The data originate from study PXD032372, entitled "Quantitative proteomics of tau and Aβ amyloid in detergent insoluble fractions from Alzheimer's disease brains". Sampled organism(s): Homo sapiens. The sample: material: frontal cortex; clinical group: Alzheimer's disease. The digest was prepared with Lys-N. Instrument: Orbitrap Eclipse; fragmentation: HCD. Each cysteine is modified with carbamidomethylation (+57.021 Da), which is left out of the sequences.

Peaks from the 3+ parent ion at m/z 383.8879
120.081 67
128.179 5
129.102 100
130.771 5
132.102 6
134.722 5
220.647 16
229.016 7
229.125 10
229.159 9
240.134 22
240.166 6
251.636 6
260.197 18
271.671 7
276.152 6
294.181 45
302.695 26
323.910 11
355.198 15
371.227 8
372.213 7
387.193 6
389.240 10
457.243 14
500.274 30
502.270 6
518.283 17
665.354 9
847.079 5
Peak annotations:
- y1 +I, 132.102
- y2 +K, 260.197
- y3 +E, 389.240
- y4 +E, 518.283
- y5 +F, 665.354
- b2++ +KK, 129.102
- y3-H2O, 371.227
- y3-NH3, 372.213
- y4-H2O, 500.274
- b3-NH3, 355.198
- imm F, 120.081
First choice: KKDLFEEKI (50%); else KKDIFEEKI (50%)